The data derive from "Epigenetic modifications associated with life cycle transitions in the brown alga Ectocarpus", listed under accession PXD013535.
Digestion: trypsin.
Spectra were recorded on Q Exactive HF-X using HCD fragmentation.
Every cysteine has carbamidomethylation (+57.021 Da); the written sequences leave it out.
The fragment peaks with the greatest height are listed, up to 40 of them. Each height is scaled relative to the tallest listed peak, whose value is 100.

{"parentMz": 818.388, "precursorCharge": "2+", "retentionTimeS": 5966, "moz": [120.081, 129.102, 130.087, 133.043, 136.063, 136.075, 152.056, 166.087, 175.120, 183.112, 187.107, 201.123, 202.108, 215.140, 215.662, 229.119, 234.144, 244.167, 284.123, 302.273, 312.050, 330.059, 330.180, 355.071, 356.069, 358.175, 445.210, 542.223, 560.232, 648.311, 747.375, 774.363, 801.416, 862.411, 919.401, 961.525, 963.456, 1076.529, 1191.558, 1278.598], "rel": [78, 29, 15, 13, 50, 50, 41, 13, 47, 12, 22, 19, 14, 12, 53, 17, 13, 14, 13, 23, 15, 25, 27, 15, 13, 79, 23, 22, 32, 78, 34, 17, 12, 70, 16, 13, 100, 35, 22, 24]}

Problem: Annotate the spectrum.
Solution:
m/z 175.120: y1 +R
m/z 648.311: y5
m/z 747.375: y6 +V
m/z 862.411: y7 +D
m/z 963.456: y8 +T
m/z 1076.529: y9 +L
m/z 1191.558: y10 +D
m/z 1278.598: y11 +S
m/z 358.175: b3 +(-17.03)-QFV
m/z 445.210: b4 +S
m/z 560.232: b5 +D
m/z 774.363: b7 +LT
m/z 542.223: b5-H2O
m/z 330.180: a3
m/z 187.107: int(VS)
m/z 201.123: int(DL-CO)
m/z 215.140: int(LT)
m/z 229.119: int(DL)
m/z 120.081: F immonium
m/z 133.043: C(cam) immonium

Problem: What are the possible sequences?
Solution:
#1 (-17.03)-QFVSDLTDVCEALR	near certain, 99%